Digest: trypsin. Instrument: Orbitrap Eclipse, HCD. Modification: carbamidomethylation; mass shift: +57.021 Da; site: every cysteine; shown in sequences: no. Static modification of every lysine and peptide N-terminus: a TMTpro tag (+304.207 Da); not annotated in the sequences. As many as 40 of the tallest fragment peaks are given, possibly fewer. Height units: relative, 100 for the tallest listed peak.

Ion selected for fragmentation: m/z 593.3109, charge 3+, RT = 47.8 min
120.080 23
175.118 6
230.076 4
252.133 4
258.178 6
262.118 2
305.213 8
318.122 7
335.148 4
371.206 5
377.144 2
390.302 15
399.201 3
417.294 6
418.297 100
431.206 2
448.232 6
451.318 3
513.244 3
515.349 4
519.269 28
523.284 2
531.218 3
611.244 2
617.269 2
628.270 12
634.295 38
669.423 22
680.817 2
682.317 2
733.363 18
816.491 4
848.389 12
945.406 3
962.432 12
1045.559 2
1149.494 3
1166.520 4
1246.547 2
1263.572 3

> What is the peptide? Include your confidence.
LPPGFNDVDALCR - 0.99

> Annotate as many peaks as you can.
b1 418.30, y5 634.30, y4 519.27, imm(F) 120.08, b4 669.42, y6 733.36, a1 390.30, y7 848.39, y8 962.43, int PPGFND 628.27, tag ion 305.21, y2-NH3 318.12, y1 175.12, y3 448.23, y2 335.15, y10 1166.52, b5 816.49, b2 515.35, int ND 230.08, int PPG 252.13, int PGFND 531.22, y8-NH3 945.41, int PPGFN 513.24, y10-NH3 1149.49, y11 1263.57, int PPGF 399.20, y12^2 680.82, int FND 377.14, int FN 262.12, y3-NH3 431.21, y5-NH3 617.27, y11-NH3 1246.55, b7 1045.56

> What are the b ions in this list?
b1, b2, b4, b5 and b7.

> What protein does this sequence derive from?
Ribonucleoprotein PTB-binding 1 (RAVER1, Q8IY67), residues 228 to 240.